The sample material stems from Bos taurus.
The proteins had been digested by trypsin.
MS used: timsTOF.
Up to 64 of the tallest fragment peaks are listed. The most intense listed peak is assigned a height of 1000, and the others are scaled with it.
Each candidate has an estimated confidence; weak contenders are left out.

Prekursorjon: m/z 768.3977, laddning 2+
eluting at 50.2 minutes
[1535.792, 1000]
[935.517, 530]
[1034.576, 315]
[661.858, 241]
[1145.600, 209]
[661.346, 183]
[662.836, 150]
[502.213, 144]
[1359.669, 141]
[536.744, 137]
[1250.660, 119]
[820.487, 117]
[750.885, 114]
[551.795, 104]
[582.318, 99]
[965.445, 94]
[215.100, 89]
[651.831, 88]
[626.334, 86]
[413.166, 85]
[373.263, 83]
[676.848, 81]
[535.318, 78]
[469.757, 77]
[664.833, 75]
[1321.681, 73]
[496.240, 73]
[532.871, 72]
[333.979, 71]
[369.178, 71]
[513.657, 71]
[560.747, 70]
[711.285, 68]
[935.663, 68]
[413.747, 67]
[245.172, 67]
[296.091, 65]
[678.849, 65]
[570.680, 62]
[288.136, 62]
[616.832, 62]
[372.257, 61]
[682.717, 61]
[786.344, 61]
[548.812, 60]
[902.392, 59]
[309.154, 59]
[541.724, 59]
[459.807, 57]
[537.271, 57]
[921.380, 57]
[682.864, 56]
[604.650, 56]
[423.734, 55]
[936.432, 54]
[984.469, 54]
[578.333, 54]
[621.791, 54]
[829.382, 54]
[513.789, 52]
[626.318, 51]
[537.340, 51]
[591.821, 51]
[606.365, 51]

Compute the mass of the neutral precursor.
1534.781 Da, from (m/z − 1.00728) × 2.

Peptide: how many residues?
Peptide length = 14 residues.

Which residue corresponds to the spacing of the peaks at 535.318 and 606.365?
A gap of 71.047 fits alanine (A), residue mass 71.037.

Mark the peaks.
215.100: b2
372.257: y3
502.213: b5
535.318: y4
582.318: y10++
606.365: y5
616.832: y11-H2O++
661.346: y12++
820.487: y7
829.382: b8
935.517: y8
1034.576: y9
1145.600: y10-H2O
1250.660: y11
1321.681: y12

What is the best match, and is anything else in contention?
DVASEVDLTAYKPK 0.99

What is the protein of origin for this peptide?
ESF1 nucleolar pre-rRNA processing protein homolog (ESF1, A0AAA9TQ21), residues 515 to 528.

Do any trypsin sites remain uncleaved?
No site was missed.

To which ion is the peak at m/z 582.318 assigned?
m/z 582.318 is y10++: the last 10 residues (EVDLTAYKPK), charge 2+.

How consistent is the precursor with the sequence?
Error in ppm: -4.6 (calculated m/z 768.4012).